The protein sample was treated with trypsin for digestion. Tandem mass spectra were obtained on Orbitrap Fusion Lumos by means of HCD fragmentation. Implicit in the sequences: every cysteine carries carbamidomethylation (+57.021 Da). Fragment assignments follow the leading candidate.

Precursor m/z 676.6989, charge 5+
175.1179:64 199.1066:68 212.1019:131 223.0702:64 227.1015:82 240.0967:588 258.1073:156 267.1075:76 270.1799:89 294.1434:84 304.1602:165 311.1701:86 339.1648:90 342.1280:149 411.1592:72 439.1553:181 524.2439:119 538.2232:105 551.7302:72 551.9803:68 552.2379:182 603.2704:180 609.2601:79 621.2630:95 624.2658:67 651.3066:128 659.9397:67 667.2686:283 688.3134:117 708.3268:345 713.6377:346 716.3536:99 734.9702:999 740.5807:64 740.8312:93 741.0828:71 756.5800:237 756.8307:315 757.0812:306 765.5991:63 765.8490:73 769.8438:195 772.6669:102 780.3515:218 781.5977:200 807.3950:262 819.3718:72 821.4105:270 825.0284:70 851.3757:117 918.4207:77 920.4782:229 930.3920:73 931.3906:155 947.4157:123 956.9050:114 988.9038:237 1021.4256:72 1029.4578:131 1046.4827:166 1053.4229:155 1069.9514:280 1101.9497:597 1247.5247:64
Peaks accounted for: y1 +R at 175.12, y2 +E at 304.16, y5 +SM[Oxidation]E at 667.27, y6 +L at 780.35, y10 at 1247.52, y10²⁺ at 624.27, y11²⁺ +K at 688.31, y12²⁺ +Y at 769.84, y13²⁺ +Y at 851.38, y14²⁺ +C at 931.39, y14³⁺ at 621.26, y15²⁺ +D at 988.90, y16²⁺ +E at 1053.42, y17²⁺ +P at 1101.95, y17³⁺ at 734.97, y18³⁺ +I at 772.67, b2 +EQ at 258.11, y5-CH4SO at 603.27, y6-CH4SO at 716.35, y13-CH4SO²⁺ at 819.37, y15-CH4SO²⁺ at 956.91, y16-CH4SO²⁺ at 1021.43, y17-CH4SO²⁺ at 1069.95, b2-H2O at 240.10, b3-H2O at 339.16, b9-H2O at 947.42, b10-H2O at 1046.48, internal-PE-CO at 199.11, internal-PE at 227.10, internal-EH at 267.11, internal-IGV at 270.18, internal-PED at 342.13, internal-GDEH at 439.16
Interpretation: EQVGDEHIGVIPEDCYYKDQSHLSM[Oxidation]EER
How sure: very strong, 99%
Competing matches: nothing close
Mods: oxidation on M25; Calculated mass: 3378.4769 Da; Precursor error: -5.5 ppm; Backbone bonds with an ion: 14 of 27; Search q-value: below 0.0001; Observed mass: 3378.458 Da; Order taken from the database: E1-Q2, V3-V10, D19-H22, S24-E26